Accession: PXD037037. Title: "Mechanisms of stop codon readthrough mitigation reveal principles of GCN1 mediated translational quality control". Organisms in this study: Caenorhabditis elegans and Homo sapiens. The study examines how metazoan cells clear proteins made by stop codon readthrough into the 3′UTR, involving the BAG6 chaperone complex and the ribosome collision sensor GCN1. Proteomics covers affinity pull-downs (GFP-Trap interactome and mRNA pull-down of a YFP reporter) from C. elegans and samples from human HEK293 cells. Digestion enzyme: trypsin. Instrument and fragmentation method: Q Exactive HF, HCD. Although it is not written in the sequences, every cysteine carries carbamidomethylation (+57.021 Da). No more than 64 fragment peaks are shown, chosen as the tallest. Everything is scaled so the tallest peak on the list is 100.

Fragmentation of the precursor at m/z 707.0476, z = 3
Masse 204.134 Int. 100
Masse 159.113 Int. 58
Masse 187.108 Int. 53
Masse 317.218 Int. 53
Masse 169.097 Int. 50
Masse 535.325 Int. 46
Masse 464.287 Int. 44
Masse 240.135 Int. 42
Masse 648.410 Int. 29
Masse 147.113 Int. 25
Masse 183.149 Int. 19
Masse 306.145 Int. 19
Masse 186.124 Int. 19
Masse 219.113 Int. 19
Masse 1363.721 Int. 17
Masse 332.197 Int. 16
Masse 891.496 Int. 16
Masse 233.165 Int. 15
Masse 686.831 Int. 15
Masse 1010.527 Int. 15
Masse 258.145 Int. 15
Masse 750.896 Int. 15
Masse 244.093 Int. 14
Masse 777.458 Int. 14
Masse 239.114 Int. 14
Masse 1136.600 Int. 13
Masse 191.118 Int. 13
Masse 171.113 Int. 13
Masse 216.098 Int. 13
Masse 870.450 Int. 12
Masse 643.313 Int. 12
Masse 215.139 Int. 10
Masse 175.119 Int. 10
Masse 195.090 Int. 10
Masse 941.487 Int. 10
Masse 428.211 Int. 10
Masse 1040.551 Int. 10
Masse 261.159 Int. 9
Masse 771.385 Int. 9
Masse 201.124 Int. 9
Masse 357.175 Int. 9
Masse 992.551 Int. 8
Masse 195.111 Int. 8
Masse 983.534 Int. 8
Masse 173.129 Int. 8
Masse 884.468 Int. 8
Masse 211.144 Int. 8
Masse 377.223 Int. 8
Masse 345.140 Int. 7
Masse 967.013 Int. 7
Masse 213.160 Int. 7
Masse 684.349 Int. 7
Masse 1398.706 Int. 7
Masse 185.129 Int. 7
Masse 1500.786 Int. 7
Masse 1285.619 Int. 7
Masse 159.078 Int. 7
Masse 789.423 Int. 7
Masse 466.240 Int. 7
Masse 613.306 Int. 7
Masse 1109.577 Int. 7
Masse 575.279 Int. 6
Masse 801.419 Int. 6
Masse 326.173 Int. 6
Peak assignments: 147.113: y1; 159.078: internal SA; 159.113: y3++; 169.097: b2-H2O; 171.113: internal GL; 185.129: internal LA; 186.124: y2-H2O; 187.108: b2; 191.118: internal AF-CO; 204.134: y2; 215.139: internal LT; 216.098: internal TN; 219.113: internal AF; 233.165: internal FL-CO; 239.114: internal TH; 240.135: b3-H2O; 244.093: internal NE; 258.145: b3; 261.159: internal FL; 306.145: internal SAF; 317.218: y3; 332.197: internal AFL; 345.140: internal TNE; 357.175: internal NEL; 428.211: internal NELA; 464.287: y4; 535.325: y5; 648.410: y6; 750.896: y15++; 777.458: y7; 801.419: y16++; 870.450: b9; 891.496: y8; 967.013: y19++; 983.534: b10; 992.551: y9; 1010.527: y20++; 1040.551: b11; 1109.577: b12-H2O; 1136.600: y11; 1363.721: y14; 1500.786: y15
Candidate: VSAFLTHGGLGSTNELAFIGK
Assignment confidence: 99%
Modified residues: none
Molecular formula: C96H151N25O29
Monoisotopic mass: 2118.1110 Da
Precursor error: +4.7 ppm
Share of listed intensity explained: 82%
Bond coverage: 18 of 20
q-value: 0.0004
Species: Caenorhabditis elegans
Precursor neutral mass: 2118.121 Da